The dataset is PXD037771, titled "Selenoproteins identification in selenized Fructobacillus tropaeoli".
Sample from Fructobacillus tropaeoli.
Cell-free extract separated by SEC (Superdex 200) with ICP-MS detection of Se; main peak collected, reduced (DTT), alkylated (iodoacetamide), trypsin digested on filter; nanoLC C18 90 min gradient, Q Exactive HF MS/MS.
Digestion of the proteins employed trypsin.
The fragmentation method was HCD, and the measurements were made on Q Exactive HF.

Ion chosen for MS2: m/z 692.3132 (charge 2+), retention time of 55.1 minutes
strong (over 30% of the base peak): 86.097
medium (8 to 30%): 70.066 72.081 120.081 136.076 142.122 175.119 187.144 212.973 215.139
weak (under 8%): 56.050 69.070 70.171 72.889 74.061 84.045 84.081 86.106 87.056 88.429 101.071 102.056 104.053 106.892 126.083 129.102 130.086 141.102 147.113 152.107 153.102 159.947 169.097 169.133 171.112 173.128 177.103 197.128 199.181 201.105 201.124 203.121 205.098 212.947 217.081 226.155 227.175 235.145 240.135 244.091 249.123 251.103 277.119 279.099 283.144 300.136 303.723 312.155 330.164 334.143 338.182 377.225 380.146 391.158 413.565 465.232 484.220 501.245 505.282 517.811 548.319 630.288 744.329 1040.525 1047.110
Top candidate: ITDYFNEYYR
Conf.: firm
Modified residues: none
Elemental formula: C65H86N14O20
Precursor error: -1.8 ppm
Matched intensity: 61%
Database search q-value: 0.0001
Fragment matches: immonium L/I 86.097; a2 187.144; immonium F 120.081; immonium Y 136.076; b2 215.139; y1 175.119; immonium T 74.061; b3 330.164; b3-H2O 312.155; int. TDY 380.146; int. DY-CO 251.103; y3 501.245; y5 744.329; y2 338.182; b2-H2O 197.128; int. TD 217.081; immonium E-H2O 84.045; y4 630.288; immonium N 87.056; int. NE 244.091; int. FNE 391.158; immonium E 102.056; y3-NH3 484.220; int. DY 279.099